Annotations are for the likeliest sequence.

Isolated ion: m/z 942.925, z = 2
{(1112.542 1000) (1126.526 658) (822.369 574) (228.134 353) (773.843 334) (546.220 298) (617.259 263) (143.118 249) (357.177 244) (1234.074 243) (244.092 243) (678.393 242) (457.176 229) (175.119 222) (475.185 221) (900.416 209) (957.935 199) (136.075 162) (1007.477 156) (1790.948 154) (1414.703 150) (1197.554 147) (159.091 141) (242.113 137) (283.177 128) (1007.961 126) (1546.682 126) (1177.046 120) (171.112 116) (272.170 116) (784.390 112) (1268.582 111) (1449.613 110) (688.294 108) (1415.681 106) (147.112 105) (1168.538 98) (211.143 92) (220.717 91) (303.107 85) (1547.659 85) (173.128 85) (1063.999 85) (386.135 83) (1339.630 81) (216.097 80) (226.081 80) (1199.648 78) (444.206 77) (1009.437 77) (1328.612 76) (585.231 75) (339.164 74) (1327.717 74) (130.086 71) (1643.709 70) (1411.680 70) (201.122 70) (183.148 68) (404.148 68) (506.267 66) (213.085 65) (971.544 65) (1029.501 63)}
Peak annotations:
175.119 → y(1)
506.267 → y(4)
1009.437 → y(9)
1449.613 → y(13)
1546.682 → y(14)
773.843 → y(14)++
822.369 → y(15)++
242.113 → b(2)
339.164 → b(3)
1547.659 → b(15)
136.075 → imm(Y)
Candidates, best first:
- (ac)-AQPPPDVEGDDCLPAYR | 0.90
Mods: acetylation on the N-terminus; Chemical formula: C81H121N21O29S; Intensity explained: 19%; Bond coverage: 7 of 16; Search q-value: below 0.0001; Residues whose order the peaks leave open: A1-Q2, P5-E8, G9-L13, P14-A15

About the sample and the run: Organism: Homo sapiens. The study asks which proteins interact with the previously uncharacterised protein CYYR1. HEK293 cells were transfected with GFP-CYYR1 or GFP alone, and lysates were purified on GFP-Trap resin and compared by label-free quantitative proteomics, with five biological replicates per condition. Sample conditions: strain: HEK293; material: cell lysate; extract: GFP-Trap affinity pull-down. Proteolysis was carried out with trypsin. These are HCD spectra acquired on Q Exactive HF-X.